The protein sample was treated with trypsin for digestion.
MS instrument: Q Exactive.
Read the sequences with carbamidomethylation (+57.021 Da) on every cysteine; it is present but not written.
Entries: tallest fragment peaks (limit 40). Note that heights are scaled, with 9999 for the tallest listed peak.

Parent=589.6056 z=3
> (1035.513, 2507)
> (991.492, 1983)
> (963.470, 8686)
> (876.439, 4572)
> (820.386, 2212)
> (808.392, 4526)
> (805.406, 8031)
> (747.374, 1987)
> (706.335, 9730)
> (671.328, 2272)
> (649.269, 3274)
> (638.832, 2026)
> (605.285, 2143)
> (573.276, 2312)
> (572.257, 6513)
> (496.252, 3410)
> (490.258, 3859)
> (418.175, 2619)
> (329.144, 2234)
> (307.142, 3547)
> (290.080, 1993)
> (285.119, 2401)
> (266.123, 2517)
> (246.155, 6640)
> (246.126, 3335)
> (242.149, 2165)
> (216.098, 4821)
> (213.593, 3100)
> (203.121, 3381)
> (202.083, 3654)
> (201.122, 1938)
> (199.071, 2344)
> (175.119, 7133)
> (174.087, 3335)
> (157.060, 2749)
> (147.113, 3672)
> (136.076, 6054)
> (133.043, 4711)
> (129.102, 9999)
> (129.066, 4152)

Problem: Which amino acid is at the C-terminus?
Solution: The residue is lysine (K).

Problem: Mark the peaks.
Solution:
129.102,y1-H2O
133.043,immonium C(cam)
147.113,y1
174.087,a2
202.083,b2
307.142,y2
418.175,y3-NH3
572.257,y4
638.832,y10(2+)
671.328,y5
808.392,y6
1035.513,y8

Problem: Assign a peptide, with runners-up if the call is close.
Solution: NSECLQNLHVHQCK
Probability correct: 0.99
Probable second peptide in the scan: TNSAVTDSVER/2 at m/z 589.79, with y1 175.119, b2 216.098, y4 490.258, y5 605.285, y6 706.335, y7 805.406, y8 876.439, y9 963.470